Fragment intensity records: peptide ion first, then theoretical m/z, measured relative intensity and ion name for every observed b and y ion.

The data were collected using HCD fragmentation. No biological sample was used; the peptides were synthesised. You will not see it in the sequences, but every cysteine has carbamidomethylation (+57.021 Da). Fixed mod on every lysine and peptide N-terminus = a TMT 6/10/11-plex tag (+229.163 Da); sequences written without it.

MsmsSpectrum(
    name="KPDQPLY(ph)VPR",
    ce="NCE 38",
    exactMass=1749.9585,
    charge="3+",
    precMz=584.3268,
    moz=[175.119, 272.172, 294.218, 371.240, 400.258, 412.707, 464.287, 512.813, 569.355, 587.428, 614.270, 690.870, 727.354, 740.404, 788.931, 824.407, 927.566, 952.465, 1164.545],
    I=[0.08, 0.09, 0.21, 0.02, 1.00, 0.04, 0.19, 0.03, 0.11, 0.06, 0.03, 0.07, 0.02, 0.03, 0.02, 0.08, 0.01, 0.01, 0.05],
    ion=["y1", "y2", "b1++", "y3", "b3++", "y6++", "b4++", "b5++", "b6++", "b1", "y4", "b7++", "y5", "b8++", "b9++", "y6", "b4", "y7", "y9"]
)

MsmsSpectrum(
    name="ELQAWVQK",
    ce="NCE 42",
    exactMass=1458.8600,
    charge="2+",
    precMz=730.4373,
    moz=[359.213, 376.276, 472.297, 504.334, 600.355, 603.403, 671.393, 789.482, 857.472, 860.519, 956.540, 988.578, 1084.599, 1101.662],
    I=[1.00, 0.41, 0.38, 0.33, 0.56, 0.20, 0.41, 0.10, 0.16, 0.07, 0.06, 0.02, 0.02, 0.02],
    ion=["b1", "y1", "b2", "y2", "b3", "y3", "b4", "y4", "b5", "y5", "b6", "y6", "b7", "y7"]
)

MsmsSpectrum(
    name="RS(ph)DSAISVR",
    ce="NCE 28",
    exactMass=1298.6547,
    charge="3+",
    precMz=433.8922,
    moz=[175.119, 193.639, 237.655, 274.187, 277.138, 334.652, 361.219, 378.168, 413.687, 470.229, 474.303, 513.745, 545.341, 563.279, 632.373, 747.400],
    I=[0.24, 0.06, 0.03, 0.04, 0.30, 1.00, 0.27, 0.22, 0.09, 0.11, 0.33, 0.05, 0.27, 0.03, 0.51, 0.13],
    ion=["y1", "b1++", "y4++", "y2", "b2++", "b3++", "y3", "b4++", "b5++", "b6++", "y4", "b7++", "y5", "b8++", "y6", "y7"]
)

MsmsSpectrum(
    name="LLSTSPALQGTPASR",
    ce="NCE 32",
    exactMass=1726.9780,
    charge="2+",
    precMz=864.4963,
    moz=[175.119, 262.151, 343.254, 430.241, 456.338, 499.275, 531.289, 543.370, 588.310, 644.418, 716.369, 731.450, 829.453, 899.540, 997.543, 1012.624, 1084.575, 1140.683, 1185.622, 1197.704, 1272.654, 1298.752, 1385.738, 1466.842, 1553.874],
    I=[0.21, 0.03, 1.00, 0.27, 0.63, 0.02, 0.05, 0.32, 0.18, 0.28, 0.13, 0.47, 0.06, 0.22, 0.61, 0.20, 0.34, 0.16, 0.29, 0.07, 0.70, 0.21, 0.77, 0.03, 0.07],
    ion=["y1", "y2", "b1", "y4", "b2", "y10++", "y5", "b3", "y6", "b4", "y7", "b5", "y8", "b7", "y10", "b8", "y11", "b9", "y12", "b10", "y13", "b11", "y14", "b13", "b14"]
)

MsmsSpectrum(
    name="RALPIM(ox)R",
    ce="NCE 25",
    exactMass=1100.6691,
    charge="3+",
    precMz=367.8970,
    moz=[175.119, 193.639, 229.158, 266.649, 285.700, 322.154, 323.191, 334.226, 386.271, 390.768, 435.238, 464.286, 532.291, 570.393, 645.375, 716.412, 780.529],
    I=[0.69, 0.48, 0.49, 0.44, 0.54, 0.07, 0.01, 0.35, 0.04, 1.00, 0.14, 0.49, 0.69, 0.09, 0.06, 0.05, 0.09],
    ion=["y1", "b1++", "b2++", "y4++", "b3++", "y2", "y5++", "b4++", "b1", "b5++", "y3", "b6++", "y4", "b3", "y5", "y6", "b5"]
)

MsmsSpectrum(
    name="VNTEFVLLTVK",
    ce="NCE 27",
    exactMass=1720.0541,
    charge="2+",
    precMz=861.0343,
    moz=[329.239, 376.276, 443.282, 475.344, 544.329, 576.392, 673.372, 689.476, 802.560, 820.440, 901.628, 919.509, 1032.593, 1048.697, 1145.677, 1177.739, 1246.724, 1278.787, 1392.830],
    I=[0.64, 1.00, 0.22, 0.43, 0.15, 0.65, 0.36, 0.38, 0.42, 0.29, 0.24, 0.49, 0.29, 0.19, 0.34, 0.07, 0.16, 0.05, 0.16],
    ion=["b1", "y1", "b2", "y2", "b3", "y3", "b4", "y4", "y5", "b5", "y6", "b6", "b7", "y7", "b8", "y8", "b9", "y9", "y10"]
)

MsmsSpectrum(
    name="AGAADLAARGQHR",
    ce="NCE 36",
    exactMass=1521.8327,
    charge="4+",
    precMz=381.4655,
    moz=[175.119, 301.207, 312.178, 327.183, 358.229, 362.702, 389.211, 398.220, 429.266, 440.236, 454.762, 497.258, 500.303, 512.276, 547.794, 615.330, 728.414],
    I=[0.42, 0.15, 0.05, 0.02, 0.62, 0.27, 0.03, 0.87, 1.00, 0.02, 0.42, 0.18, 0.29, 0.30, 0.04, 0.53, 0.01],
    ion=["y1", "b1", "y2", "y5++", "b2", "y6++", "y11+++", "y7++", "b3", "y3", "y8++", "y4", "b4", "y9++", "y10++", "b5", "b6"]
)

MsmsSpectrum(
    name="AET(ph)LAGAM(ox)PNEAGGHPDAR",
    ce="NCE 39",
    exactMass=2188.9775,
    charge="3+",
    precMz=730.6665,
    moz=[175.119, 181.095, 246.156, 298.151, 301.207, 355.172, 361.183, 390.691, 430.250, 455.212, 458.236, 560.760, 595.295, 611.264, 652.316, 709.338, 724.348, 780.375, 795.385, 852.407, 909.417, 923.444, 1023.460, 1070.479, 1120.513],
    I=[0.19, 0.03, 1.00, 0.03, 0.10, 0.02, 0.03, 0.02, 0.13, 0.02, 0.32, 0.07, 0.07, 0.05, 0.06, 0.29, 0.10, 0.25, 0.08, 0.17, 0.11, 0.13, 0.07, 0.03, 0.29],
    ion=["y1", "y3++", "y2", "y5++", "b1", "y7++", "y3", "y8++", "b2", "y9++", "y4", "y11++", "y5", "b3", "y6", "y7", "b4", "y8", "b5", "b6", "y9", "b7", "y10", "b8", "y11"]
)

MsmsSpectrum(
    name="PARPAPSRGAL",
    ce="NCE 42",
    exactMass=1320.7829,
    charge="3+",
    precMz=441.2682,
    moz=[132.102, 203.139, 260.160, 277.684, 300.677, 326.211, 327.223, 361.729, 398.260, 410.256, 453.772, 498.291, 503.294, 554.361, 600.346, 671.383, 768.436],
    I=[0.41, 0.11, 0.03, 0.52, 0.08, 0.03, 0.03, 0.31, 0.77, 0.02, 0.20, 0.06, 0.17, 0.06, 1.00, 0.23, 0.83],
    ion=["y1", "y2", "y3", "b3++", "y6++", "b4++", "b1", "b5++", "b2", "b6++", "b7++", "y10++", "y5", "b3", "y6", "y7", "y8"]
)

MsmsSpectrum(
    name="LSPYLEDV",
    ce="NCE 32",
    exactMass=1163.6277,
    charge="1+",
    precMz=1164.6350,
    moz=[343.254, 362.156, 430.286, 475.240, 527.339, 690.402, 735.356, 803.486, 822.388, 932.529, 1047.556],
    I=[0.62, 0.02, 1.00, 0.04, 0.04, 0.46, 0.14, 0.31, 0.06, 0.27, 0.41],
    ion=["b1", "y3", "b2", "y4", "b3", "b4", "y6", "b5", "y7", "b6", "b7"]
)

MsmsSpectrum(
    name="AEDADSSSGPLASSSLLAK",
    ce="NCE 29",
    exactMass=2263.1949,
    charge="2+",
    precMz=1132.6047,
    moz=[301.207, 376.276, 430.250, 447.313, 545.277, 560.397, 616.314, 673.481, 731.341, 760.513, 818.373, 847.545, 905.405, 934.577, 992.437, 1005.614, 1049.458, 1118.698, 1146.511, 1215.751, 1259.595, 1272.772, 1330.632, 1359.804, 1417.664, 1446.837, 1504.696, 1533.869, 1591.729, 1648.896, 1704.812, 1719.933, 1817.897, 1834.960, 1888.934, 1964.002],
    I=[0.13, 0.58, 0.19, 0.50, 0.76, 0.31, 0.15, 0.13, 1.00, 0.15, 0.19, 0.20, 0.22, 0.46, 0.26, 0.28, 0.30, 0.03, 0.03, 0.25, 0.25, 0.33, 0.31, 0.22, 0.11, 0.14, 0.06, 0.55, 0.06, 0.09, 0.13, 0.30, 0.17, 0.08, 0.14, 0.04],
    ion=["b1", "y1", "b2", "y2", "b3", "y3", "b4", "y4", "b5", "y5", "b6", "y6", "b7", "y7", "b8", "y8", "b9", "y9", "b10", "y10", "b11", "y11", "b12", "y12", "b13", "y13", "b14", "y14", "b15", "y15", "b16", "y16", "b17", "y17", "b18", "y18"]
)

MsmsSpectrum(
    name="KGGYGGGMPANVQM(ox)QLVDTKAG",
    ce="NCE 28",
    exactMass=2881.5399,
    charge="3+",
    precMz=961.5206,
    moz=[504.334, 583.823, 605.382, 667.868, 668.361, 720.409, 724.890, 774.424, 774.916, 819.477, 838.453, 858.961, 911.971, 924.481, 932.561, 952.992, 976.000, 1032.542, 1060.620, 1082.076, 1139.590, 1166.639, 1207.655, 1335.714],
    I=[0.24, 0.63, 0.43, 0.30, 0.37, 0.83, 0.74, 1.00, 0.48, 0.93, 0.67, 0.52, 0.28, 0.35, 0.37, 0.72, 0.57, 0.48, 0.13, 0.28, 0.20, 0.59, 0.28, 0.28],
    ion=["y3", "b8++", "y4", "b10++", "y10++", "y5", "b11++", "b12++", "y12++", "y6", "b13++", "y14++", "b14++", "y15++", "y7", "y16++", "b15++", "b16++", "y8", "b17++", "b18++", "b8", "y9", "y10"]
)

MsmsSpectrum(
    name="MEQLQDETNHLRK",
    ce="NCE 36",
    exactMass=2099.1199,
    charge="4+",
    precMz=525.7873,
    moz=[323.234, 361.211, 376.276, 391.764, 448.785, 490.253, 499.309, 563.830, 618.312, 621.344, 685.373, 731.396, 741.915, 859.455, 974.481],
    I=[0.03, 0.17, 0.07, 0.04, 0.04, 0.47, 0.23, 0.36, 0.98, 1.00, 0.54, 0.22, 0.09, 0.02, 0.02],
    ion=["y3++", "b1", "y1", "y4++", "y5++", "b2", "y6++", "y7++", "b3", "y8++", "y9++", "b4", "y10++", "b5", "b6"]
)